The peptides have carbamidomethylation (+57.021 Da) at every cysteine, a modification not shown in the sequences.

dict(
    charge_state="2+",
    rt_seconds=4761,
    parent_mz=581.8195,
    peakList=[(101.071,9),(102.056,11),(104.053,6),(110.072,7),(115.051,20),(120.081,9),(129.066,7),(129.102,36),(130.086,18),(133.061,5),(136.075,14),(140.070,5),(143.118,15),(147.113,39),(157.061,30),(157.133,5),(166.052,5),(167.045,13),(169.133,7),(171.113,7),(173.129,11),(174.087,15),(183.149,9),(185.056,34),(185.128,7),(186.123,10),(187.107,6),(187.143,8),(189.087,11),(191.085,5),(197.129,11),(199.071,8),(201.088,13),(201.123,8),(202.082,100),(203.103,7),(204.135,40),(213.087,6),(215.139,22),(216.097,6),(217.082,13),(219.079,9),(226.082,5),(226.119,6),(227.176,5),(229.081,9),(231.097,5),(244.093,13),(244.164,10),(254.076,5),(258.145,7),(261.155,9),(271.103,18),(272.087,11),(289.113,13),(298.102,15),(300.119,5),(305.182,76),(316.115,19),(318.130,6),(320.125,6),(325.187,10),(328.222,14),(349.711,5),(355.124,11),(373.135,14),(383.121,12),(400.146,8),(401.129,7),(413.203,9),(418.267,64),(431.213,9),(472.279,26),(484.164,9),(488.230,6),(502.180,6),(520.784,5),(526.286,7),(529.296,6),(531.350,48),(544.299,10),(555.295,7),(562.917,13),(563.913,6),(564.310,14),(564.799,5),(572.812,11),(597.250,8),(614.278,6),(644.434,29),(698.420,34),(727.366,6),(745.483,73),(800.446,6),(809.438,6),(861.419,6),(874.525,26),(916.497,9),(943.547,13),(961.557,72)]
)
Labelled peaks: y1 +K 147.113; y2 +G 204.135; y3 +T 305.182; y4 +I 418.267; y5 +I 531.350; y6 +I 644.434; y7 +T 745.483; y8 +E 874.525; y9 +S 961.557; b2 +SN 202.082; b3 +S 289.113; y1-H2O 129.102; y1-NH3 130.086; y2-H2O 186.123; y2-NH3 187.107; y9-H2O 943.547; y9-H2O^2 472.279; y10-H2O^2 529.296; b2-NH3 185.056; b3-H2O 271.103; b3-NH3 272.087; b4-H2O 400.146; b4-NH3 401.129; b5-NH3 502.180; b6-H2O 614.278; b7-H2O 727.366; a2 174.087; parent-H2O^2 572.812; internal TI-CO 187.143; internal SE-CO 189.087; internal TI-H2O 197.129; internal SE-H2O 199.071; internal ET-CO 203.103; internal ET-H2O 213.087; internal TI 215.139; internal SE 217.082; internal II 227.176; internal ET 231.097; internal SET-H2O 300.119; internal SET 318.130; internal TII 328.222; internal SETI 431.213; imm E 102.056
Proposed peptide: SNSETIIITGK (firm)
Error: +0.3 ppm
Backbone bonds with an ion: 9 of 10
From protein: Vigilin (HDLBP, Q00341)
Position in protein: 622-632
Order not fixed by the main ion series: S1-N2

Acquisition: The analysed material came from Homo sapiens. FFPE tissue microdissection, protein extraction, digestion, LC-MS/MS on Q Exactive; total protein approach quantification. Recorded for this sample: material: colorectal tissue, microdissected cells (FFPE); clinical group: normal mucosa. Peptides were fragmented with HCD.